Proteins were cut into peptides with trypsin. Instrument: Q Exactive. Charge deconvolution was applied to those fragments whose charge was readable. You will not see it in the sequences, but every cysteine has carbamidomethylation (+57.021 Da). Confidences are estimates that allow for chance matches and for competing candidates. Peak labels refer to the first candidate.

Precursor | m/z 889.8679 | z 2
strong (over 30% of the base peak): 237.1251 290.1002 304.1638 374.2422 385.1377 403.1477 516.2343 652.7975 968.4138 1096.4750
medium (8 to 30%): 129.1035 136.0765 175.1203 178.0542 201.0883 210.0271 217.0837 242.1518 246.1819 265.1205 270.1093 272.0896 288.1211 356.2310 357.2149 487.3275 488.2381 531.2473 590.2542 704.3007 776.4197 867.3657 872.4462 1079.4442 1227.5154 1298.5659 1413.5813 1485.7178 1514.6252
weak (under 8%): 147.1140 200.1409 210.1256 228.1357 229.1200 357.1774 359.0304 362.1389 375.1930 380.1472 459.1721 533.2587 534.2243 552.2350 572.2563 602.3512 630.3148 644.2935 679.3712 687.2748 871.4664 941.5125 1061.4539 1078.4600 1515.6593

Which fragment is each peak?
mz,ion
175.1203,y1
304.1638,y2
590.2542,y5
704.3007,y6
867.3657,y7
968.4138,y8
1096.4750,y9
1227.5154,y10
1413.5813,y12
1514.6252,y13
265.1205,b2
552.2350,b5
687.2748,y6-NH3
1078.4600,y9-H2O
1079.4442,y9-NH3
534.2243,b5-H2O
237.1251,a2
270.1093,int. TDA-H2O
288.1211,int. TDA
362.1389,int. YTD-H2O
380.1472,int. YTD
136.0765,Y immonium

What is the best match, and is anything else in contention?
#1 TYTDAMQTYNGNDER | 99%